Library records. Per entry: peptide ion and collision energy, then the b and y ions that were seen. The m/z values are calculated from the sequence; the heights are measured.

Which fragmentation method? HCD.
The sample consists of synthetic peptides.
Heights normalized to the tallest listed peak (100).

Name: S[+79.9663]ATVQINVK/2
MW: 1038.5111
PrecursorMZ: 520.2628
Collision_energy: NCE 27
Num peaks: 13
147.113 30 y1
239.043 8 b2
246.181 10 y2
340.090 16 b3
350.721 3 y6(2+)
360.224 23 y3
401.245 4 y7(2+)
439.159 2 b4
473.308 38 y4
601.367 100 y5
700.435 63 y6
801.483 29 y7
893.413 1 b8

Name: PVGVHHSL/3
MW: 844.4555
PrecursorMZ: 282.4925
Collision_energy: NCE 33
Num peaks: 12
110.071 100 imm H
132.102 9 y1
197.128 8 b2
219.134 3 y2
247.130 9 y4(2+)
254.150 14 b3
325.174 2 y6(2+)
353.218 5 b4
356.193 12 y3
490.277 8 b5
493.252 4 y4
649.342 4 y6

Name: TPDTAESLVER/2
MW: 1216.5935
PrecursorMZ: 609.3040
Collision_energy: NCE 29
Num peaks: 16
175.119 10 y1
199.108 22 b2
304.162 7 y2
314.135 28 b3
403.230 9 y3
415.182 11 b4
486.219 7 b5
516.314 8 y4
558.780 100 y10(2+)
603.346 42 y5
615.262 5 b6
732.389 50 y6
803.426 52 y7
904.473 45 y8
1019.500 59 y9
1116.553 6 y10

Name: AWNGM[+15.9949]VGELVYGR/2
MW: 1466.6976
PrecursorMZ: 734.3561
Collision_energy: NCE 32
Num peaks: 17
175.119 18 y1
232.140 23 y2
258.124 50 b2
372.167 10 b3
395.204 44 y3
397.214 2 y7(2+)
429.188 10 b4
494.272 22 y4
576.224 3 b5
607.356 26 y5
675.292 3 b6
736.399 13 y6
793.420 100 y7
892.489 52 y8
1039.524 8 y9
1096.546 23 y10
1210.589 29 y11